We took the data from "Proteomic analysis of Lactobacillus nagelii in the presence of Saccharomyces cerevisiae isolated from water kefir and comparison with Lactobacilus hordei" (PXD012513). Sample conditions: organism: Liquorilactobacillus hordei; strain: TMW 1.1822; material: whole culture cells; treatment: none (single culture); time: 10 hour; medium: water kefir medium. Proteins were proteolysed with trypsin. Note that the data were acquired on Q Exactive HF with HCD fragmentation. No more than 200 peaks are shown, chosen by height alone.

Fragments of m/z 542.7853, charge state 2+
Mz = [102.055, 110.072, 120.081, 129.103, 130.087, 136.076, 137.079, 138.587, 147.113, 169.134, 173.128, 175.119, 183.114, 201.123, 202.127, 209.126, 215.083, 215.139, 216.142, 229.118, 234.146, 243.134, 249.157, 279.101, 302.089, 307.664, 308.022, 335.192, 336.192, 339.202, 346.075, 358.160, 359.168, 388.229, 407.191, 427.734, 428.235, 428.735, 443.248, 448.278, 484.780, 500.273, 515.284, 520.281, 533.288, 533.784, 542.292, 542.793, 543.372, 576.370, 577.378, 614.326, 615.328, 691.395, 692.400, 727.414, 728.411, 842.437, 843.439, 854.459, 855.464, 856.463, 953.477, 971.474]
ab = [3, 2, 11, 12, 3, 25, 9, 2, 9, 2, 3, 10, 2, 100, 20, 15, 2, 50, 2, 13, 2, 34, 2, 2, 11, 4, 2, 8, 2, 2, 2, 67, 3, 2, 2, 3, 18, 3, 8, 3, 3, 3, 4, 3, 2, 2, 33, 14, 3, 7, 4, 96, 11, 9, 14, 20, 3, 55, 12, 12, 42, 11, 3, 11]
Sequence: LEDLPENVR
Match confidence: 99%
Alternative assignments: none
Mods: none
Formula: C46H77N13O17
Calculated mass: 1083.5560 Da
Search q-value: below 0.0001
Source protein: Adenylosuccinate synthetase (purA, A0A3Q8CWR7)
Residues: 386-394
Residues the ladder does not order: P5-E6, N7-V8
Labelled peaks: imm E 102.055; y1 175.119; int(DL-CO) 201.123; int(DL-CO) iso1 202.127; a2 215.139; a2 iso1 216.142; int(DL) 229.118; b2 243.134; y5++ 307.664; b3 358.160; y3 388.229; parent-H2O++ 533.784; y5 614.326; y5 iso1 615.328; y6 727.414; y6 iso1 728.411; y7 842.437; y7 iso1 843.439; y8-H2O 953.477; y8 971.474